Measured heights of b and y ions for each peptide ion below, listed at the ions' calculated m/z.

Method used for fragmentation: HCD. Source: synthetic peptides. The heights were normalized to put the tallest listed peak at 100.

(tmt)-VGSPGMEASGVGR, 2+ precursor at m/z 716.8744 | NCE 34
175.119 / 45 y1
232.140 / 12 y2
329.239 / 100 b1
331.209 / 4 y3
386.260 / 43 b2
388.230 / 12 y4
473.292 / 95 b3
475.262 / 9 y5
480.732 / 6 y10^2+
546.299 / 56 y6
627.366 / 19 b5
675.342 / 7 y7
758.407 / 20 b6
806.383 / 4 y8
863.404 / 7 y9
887.449 / 27 b7
958.487 / 10 b8
960.457 / 54 y10
1045.519 / 7 b9
1047.489 / 11 y11
1102.540 / 15 b10
1104.510 / 64 y12
1201.608 / 7 b11
1258.630 / 9 b12

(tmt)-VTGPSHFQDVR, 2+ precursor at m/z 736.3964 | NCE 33
175.119 / 24 y1
274.187 / 100 y2
329.239 / 22 b1
389.214 / 4 y3
404.729 / 5 b6^2+
430.286 / 10 b2
478.264 / 4 b7^2+
487.308 / 10 b3
542.293 / 5 b8^2+
599.806 / 14 b9^2+
649.341 / 5 b10^2+
664.341 / 5 y5
671.393 / 4 b5
808.451 / 8 b6
955.520 / 4 b7
985.485 / 7 y8
1042.506 / 12 y9
1143.554 / 25 y10
1198.605 / 50 b9

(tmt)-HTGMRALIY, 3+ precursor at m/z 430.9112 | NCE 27
182.081 / 25 y1
295.165 / 5 y2
367.229 / 4 b1
406.724 / 4 b5^2+
498.784 / 100 b7^2+
555.326 / 50 b8^2+
766.428 / 1 y6
823.449 / 2 y7
924.497 / 1 y8
996.561 / 3 b7

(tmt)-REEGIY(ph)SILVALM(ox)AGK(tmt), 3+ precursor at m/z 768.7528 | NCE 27
326.189 / 10 y4^2+
376.276 / 10 y1
382.731 / 12 y5^2+
407.735 / 1 b5^2+
418.249 / 4 y6^2+
433.297 / 45 y2
467.783 / 3 y7^2+
504.334 / 44 y3
524.325 / 1 y8^2+
529.250 / 4 b6^2+
572.766 / 5 b7^2+
629.308 / 24 b8^2+
651.370 / 42 y4
685.850 / 61 b9^2+
735.384 / 63 b10^2+
764.454 / 22 y5
770.902 / 100 b11^2+
827.444 / 29 b12^2+
835.491 / 23 y6
900.962 / 33 b13^2+
934.559 / 7 y7
936.481 / 28 b14^2+
964.991 / 4 b15^2+
1047.643 / 3 y8
1257.608 / 2 b8
1370.692 / 4 b9
1469.760 / 5 b10
1540.797 / 5 b11

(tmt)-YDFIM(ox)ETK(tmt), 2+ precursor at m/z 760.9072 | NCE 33
376.276 / 33 y1
393.234 / 33 b1
477.323 / 39 y2
508.260 / 100 b2
606.366 / 18 y3
655.329 / 36 b3
753.401 / 40 y4
768.413 / 31 b4
866.485 / 4 y5
915.448 / 3 b5
1013.554 / 8 y6
1044.491 / 4 b6
1128.581 / 4 y7
1145.539 / 2 b7

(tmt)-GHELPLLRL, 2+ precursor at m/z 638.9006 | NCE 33
287.192 / 33 b1
288.203 / 11 y2
333.692 / 29 b4^2+
382.219 / 34 b5^2+
401.287 / 8 y3
424.251 / 29 b2
438.761 / 47 b6^2+
495.303 / 11 b7^2+
495.808 / 15 y8^2+
553.293 / 93 b3
573.353 / 91 b8^2+
611.424 / 44 y5
666.377 / 100 b4
724.508 / 55 y6
763.430 / 6 b5
853.551 / 18 y7
876.514 / 21 b6
989.598 / 13 b7
990.609 / 29 y8

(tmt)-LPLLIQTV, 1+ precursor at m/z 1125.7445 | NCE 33
118.086 / 2 y1
219.134 / 1 y2
343.254 / 98 b1
347.193 / 4 y3
440.307 / 12 b2
460.277 / 1 y4
553.391 / 55 b3
666.475 / 100 b4
779.559 / 54 b5
783.497 / 17 y7
907.618 / 29 b6
1008.665 / 12 b7